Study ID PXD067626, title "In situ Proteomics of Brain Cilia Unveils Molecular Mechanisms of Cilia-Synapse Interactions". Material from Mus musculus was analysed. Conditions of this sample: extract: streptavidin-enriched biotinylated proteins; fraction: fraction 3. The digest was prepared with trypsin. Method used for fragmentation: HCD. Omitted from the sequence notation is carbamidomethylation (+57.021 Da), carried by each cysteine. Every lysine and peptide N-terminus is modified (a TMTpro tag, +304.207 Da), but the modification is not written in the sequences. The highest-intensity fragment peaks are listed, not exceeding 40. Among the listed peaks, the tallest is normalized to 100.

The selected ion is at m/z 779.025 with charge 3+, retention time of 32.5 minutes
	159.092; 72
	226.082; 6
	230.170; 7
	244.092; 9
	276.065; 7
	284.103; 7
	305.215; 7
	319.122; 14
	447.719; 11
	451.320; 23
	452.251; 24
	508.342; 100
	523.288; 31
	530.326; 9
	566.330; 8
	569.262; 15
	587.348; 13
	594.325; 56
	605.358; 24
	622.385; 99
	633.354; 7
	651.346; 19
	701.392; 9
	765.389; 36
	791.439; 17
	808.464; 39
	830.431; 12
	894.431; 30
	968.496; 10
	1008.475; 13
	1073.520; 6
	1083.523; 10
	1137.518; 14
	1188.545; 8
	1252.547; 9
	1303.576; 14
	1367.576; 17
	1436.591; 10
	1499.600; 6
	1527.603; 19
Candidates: {"M[Oxidation]AAGNENEDDCWNGK": "99%"}
Elemental formula: C83[13C]14H149N23[15N]4O35S2 | Theoretical neutral mass: 2334.0502 Da | Matched intensity: 92% | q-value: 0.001 | Measured neutral mass: 2334.053 Da | Residues whose order the peaks leave open: none
Peak labels: y1 (451.32); y2 (508.34); y3 (622.39); y4 (808.46); y5 (968.50); y6 (1083.52); b1 (452.25); b2 (523.29); b3 (594.33); b4 (651.35); b5 (765.39); b6 (894.43); b7 (1008.48); b8 (1137.52); b9 (1252.55); b10 (1367.58); b11 (1527.60); y3-17 (605.36); y4-17 (791.44); b3-64 (530.33); b4-64 (587.35); b5-64 (701.39); b6-64 (830.43); b8-64 (1073.52); b9-64 (1188.55); b10-64 (1303.58); a3 (566.33); a11 (1499.60); internal NE-18 (226.08); internal NE (244.09); internal DC (276.07); W immonium (159.09); tag ion (305.22)